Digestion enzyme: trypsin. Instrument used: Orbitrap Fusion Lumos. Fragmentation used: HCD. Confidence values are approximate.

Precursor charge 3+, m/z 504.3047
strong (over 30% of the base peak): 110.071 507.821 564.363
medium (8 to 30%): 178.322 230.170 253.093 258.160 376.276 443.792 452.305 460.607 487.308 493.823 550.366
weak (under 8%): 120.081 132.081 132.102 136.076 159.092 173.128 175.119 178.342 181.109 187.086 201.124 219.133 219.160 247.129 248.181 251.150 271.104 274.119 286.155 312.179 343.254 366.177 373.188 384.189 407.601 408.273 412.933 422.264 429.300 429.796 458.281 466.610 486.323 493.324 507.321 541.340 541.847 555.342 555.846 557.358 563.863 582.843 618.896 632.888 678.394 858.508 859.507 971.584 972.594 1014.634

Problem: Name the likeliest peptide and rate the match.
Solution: [TMT6plex]-LDK[TMT6plex]AQIHDL (99%)

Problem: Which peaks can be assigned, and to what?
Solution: {"507.821": "b5++", "564.363": "b6++", "110.071": "immonium H", "443.792": "b4++", "230.170": "whole tag", "253.093": "HD internal", "408.273": "b3++", "384.189": "y3", "458.281": "b2", "1014.634": "b5", "366.177": "y3-H2O", "247.129": "y2", "251.150": "IH internal", "632.888": "b7++", "555.846": "b6-NH3++", "343.254": "b1", "132.102": "y1", "557.358": "K[TMT6plex]AQ internal", "429.300": "K[TMT6plex]A internal"}

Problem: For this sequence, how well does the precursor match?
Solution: The theoretical value, m/z 504.3046, yields a relative error of +0.1 ppm.

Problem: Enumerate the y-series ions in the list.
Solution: y1, y2 and y3.